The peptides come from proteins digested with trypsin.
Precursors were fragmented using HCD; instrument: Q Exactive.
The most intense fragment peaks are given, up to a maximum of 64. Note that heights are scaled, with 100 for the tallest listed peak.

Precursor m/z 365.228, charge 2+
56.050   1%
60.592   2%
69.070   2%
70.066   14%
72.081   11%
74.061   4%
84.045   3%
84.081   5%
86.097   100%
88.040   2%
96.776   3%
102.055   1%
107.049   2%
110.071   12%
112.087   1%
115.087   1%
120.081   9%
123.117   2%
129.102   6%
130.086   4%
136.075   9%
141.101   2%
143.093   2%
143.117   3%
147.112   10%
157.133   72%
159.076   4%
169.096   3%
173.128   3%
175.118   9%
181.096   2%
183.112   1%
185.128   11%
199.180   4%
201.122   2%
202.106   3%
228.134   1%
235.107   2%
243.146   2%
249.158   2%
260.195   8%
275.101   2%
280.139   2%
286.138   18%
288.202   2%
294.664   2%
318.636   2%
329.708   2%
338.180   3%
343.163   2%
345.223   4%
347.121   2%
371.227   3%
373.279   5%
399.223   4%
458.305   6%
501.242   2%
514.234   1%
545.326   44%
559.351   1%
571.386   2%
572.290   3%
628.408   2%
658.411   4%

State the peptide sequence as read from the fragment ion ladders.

The precursor m/z of 365.228 at charge 2+ translates to a neutral mass of 728.441 Da.

y ladder from the C-terminus, baseline water + proton = 19.018:
y1 147.112: +128.094 = K
y2 260.195: +113.083 = L/I
y3 373.279: +113.084 = L/I
y5 545.326: +172.047 = a gap that fits D + G (order open)
y6 658.411: +113.085 = L/I
Between the last y ion and the whole peptide (MH+): 71.04 = A

From these steps alone: AL[gap 172.047]LLK. Mass does not tell L from I, so L stands for either.

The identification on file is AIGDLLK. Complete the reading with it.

GD accounts for the 172.047 gap (calc. 172.048).
The whole peptide comes to 728.443 Da, against 728.441 measured.

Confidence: 0.95
Peak assignments: y1 at 147.112; y2 at 260.195; y3 at 373.279; y5 at 545.326; y6 at 658.411; y6²⁺ at 329.708; b2 at 185.128; y1-H2O at 129.102; y1-NH3 at 130.086; a2 at 157.133; internal IGD at 286.138; internal IGDL at 399.223; Imm-K-NH3 at 84.081; Imm-L/I at 86.097; Imm-D at 88.040